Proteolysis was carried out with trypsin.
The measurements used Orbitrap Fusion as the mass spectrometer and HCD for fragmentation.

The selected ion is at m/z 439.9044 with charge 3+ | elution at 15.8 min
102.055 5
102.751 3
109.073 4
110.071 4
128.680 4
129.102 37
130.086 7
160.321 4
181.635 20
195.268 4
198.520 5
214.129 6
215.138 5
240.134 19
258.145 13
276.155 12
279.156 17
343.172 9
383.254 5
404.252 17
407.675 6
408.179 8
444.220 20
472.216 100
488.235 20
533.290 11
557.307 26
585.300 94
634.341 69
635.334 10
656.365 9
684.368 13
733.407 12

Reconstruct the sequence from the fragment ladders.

Given a precursor m/z of 439.9044 and a charge of 3+, the neutral mass equals 1316.691 Da.

y series, C-terminal residue first, counted from water plus a proton (19.018):
y2 276.155: +257.137 = a gap consistent with E + K, or R + T
y3 404.252: +128.097 = K
y4 533.290: +129.038 = E
y5 634.341: +101.051 = T
y6 733.407: +99.066 = V
What is left from the last y ion to MH+: 584.29 = a gap that this step does not resolve

Beginning at a proton (1.007), read the b ions from the N-terminus:
b2 214.129: +213.122 = a gap consistent with G + R, or N + V
b3 343.172: +129.043 = E
b4 472.216: +129.044 = E
b5 585.300: +113.084 = L/I
b6 684.368: +99.068 = V

These steps get as far as {213.122}EELVTEK{257.137}, leaving the gaps open. L is written for L/I.

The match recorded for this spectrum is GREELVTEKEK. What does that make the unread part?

Gap 213.122 -> GR (213.123)
Gap 257.137 -> EK (257.138)
The whole peptide comes to 1316.694 Da, against 1316.691 measured.

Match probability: 99%
Fragment annotation:
| m/z | ion |
|---|---|
| 102.055 | Imm-E |
| 129.102 | y1-H2O |
| 130.086 | y1-NH3 |
| 214.129 | b2 |
| 258.145 | y2-H2O |
| 276.155 | y2 |
| 343.172 | b3 |
| 404.252 | y3 |
| 444.220 | a4 |
| 472.216 | b4 |
| 488.235 | int TEKE |
| 533.290 | y4 |
| 557.307 | a5 |
| 585.300 | b5 |
| 634.341 | y5 |
| 684.368 | b6 |
| 733.407 | y6 |